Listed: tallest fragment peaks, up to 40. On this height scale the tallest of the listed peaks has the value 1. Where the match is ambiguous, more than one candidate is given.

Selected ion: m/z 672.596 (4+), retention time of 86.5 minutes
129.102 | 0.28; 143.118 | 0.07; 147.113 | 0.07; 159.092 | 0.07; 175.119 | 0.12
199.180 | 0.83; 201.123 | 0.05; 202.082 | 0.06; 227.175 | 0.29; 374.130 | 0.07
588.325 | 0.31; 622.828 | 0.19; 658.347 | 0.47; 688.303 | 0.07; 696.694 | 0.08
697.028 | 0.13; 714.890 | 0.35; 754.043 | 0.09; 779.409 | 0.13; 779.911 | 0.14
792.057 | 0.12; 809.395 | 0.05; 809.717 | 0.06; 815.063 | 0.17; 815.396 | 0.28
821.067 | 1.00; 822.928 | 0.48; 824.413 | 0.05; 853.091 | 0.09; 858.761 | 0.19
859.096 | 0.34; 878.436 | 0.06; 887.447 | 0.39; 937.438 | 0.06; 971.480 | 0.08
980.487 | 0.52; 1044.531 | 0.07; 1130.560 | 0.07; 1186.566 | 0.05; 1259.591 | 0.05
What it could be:
1. LLSNGDKWESEIASNIRADHLYR - firm, 99%
Modified residues: none
Intensity explained: 83%
Bond coverage: 14 of 22
From protein: NADH-ubiquinone oxidoreductase subunit 8-like (LOC113494795, A0A7E5VL98)
Precursor neutral mass: 2686.355 Da
Labelled peaks: W immonium (159.092), y1 (175.119), a2 (199.180), int LS (201.123), int SN (202.082), b2 (227.175), int SNGD (374.130), y4 (588.325), y10^2 (622.828), y11^2 (658.347), y17^3 (696.694), y17^3 13C (697.028), y12^2 (714.890), y19^3 (754.043), y13^2 (779.409), y13^2 13C (779.911), y20^3 (792.057), y21^3 (821.067), y14^2 (822.928), y22^3 (858.761), y22^3 13C (859.096), y15-H2O^2 (878.436), y15^2 (887.447), y16-H2O^2 (971.480), y16^2 (980.487), y17^2 (1044.531), b11 (1259.591)

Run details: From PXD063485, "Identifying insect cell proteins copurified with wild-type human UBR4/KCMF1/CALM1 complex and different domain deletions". The sample was taken from Trichoplusia ni. The sample: strain: High Five cells; material: purified recombinant human UBR4/KCMF1/CALM1 complex with copurified insect proteins; extract: HisTrap affinity and size-exclusion purification. The proteins were cleaved with trypsin. For these measurements the instrument was Orbitrap Exploris 480 and fragmentation was done by HCD.